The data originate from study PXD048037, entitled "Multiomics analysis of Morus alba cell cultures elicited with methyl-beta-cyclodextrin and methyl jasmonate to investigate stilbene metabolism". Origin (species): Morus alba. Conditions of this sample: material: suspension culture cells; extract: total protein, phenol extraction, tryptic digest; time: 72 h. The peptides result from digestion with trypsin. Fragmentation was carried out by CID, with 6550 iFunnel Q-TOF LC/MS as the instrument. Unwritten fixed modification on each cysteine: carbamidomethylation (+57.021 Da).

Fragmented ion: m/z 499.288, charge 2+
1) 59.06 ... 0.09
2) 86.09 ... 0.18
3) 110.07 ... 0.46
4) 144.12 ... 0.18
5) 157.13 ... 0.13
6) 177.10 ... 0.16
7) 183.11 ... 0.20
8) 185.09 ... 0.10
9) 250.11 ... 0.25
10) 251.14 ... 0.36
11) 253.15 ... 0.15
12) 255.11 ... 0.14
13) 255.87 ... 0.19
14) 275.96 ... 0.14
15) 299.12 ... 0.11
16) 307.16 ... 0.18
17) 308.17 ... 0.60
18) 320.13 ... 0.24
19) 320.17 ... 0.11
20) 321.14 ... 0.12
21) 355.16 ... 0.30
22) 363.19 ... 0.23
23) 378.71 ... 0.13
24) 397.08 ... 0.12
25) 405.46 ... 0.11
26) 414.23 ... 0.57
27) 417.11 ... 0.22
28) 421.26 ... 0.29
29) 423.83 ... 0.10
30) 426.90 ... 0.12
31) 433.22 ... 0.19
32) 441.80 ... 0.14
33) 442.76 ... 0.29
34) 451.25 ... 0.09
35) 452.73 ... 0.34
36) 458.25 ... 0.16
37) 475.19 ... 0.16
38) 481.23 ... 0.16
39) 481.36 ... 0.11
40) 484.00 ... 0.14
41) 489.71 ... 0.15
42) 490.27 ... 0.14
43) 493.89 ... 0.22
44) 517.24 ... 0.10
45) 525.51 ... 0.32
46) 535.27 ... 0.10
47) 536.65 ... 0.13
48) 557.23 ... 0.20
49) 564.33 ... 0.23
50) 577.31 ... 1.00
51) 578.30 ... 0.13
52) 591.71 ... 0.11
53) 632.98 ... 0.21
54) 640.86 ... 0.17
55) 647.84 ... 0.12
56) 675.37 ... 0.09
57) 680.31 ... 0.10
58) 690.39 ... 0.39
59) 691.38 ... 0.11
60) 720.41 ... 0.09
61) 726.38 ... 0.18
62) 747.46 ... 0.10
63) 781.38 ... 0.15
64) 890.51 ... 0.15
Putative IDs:
1. GIHIPSAFR (prob. 0.80)
Neutral mass: 996.561 Da
Annotation: 577.31 -> y5 | 690.39 -> y6 | 414.23 -> y7 2+ | 308.17 -> b3 | 421.26 -> b4 | 110.07 -> imm(H)